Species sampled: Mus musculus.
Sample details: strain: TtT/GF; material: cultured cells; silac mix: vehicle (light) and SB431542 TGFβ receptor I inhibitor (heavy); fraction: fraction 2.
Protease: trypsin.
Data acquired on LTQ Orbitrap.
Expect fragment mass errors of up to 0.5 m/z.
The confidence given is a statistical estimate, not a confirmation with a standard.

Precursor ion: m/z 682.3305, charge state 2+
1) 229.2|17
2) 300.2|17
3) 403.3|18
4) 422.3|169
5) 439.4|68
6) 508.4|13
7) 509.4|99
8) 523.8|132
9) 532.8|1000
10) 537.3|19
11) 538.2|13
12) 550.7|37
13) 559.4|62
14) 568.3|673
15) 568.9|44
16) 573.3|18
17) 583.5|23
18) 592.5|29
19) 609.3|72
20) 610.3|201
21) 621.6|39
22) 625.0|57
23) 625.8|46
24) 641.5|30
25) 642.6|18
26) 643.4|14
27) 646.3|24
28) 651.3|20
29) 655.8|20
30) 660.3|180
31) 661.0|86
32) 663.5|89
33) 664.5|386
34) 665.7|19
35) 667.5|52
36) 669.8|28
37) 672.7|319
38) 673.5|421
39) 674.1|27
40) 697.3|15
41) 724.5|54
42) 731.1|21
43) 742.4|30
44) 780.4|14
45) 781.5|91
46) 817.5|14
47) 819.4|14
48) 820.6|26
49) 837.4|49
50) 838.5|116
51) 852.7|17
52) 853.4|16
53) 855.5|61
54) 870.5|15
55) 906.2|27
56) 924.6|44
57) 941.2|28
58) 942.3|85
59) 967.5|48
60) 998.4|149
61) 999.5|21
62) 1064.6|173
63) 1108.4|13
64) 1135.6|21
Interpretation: LDAPEGGGGTSPSGR[Label:13C(6)], probability 99%
PTMs: a heavy SILAC label on R15
Monoisotopic mass: 1362.6471 Da
Error: -0.5 ppm
Cleavages seen: 10 of 14
Neutral mass: 1362.646 Da
Residues the ladder does not order: L1-D2, P12-R15
Fragment annotation: 422.3 (y4); 509.4 (y5); 523.8 (y12-18^2); 532.8 (y12^2); 559.4 (y13-18^2); 568.3 (y13^2); 583.5 (b6); 592.5 (y6-18); 610.3 (y6); 667.5 (y7); 673.5 (prec-18^2); 724.5 (y8); 781.5 (y9); 820.6 (y10-18); 837.4 (b10-18); 838.5 (y10); 855.5 (b10); 924.6 (b11-18); 967.5 (y11); 1064.6 (y12); 1135.6 (y13)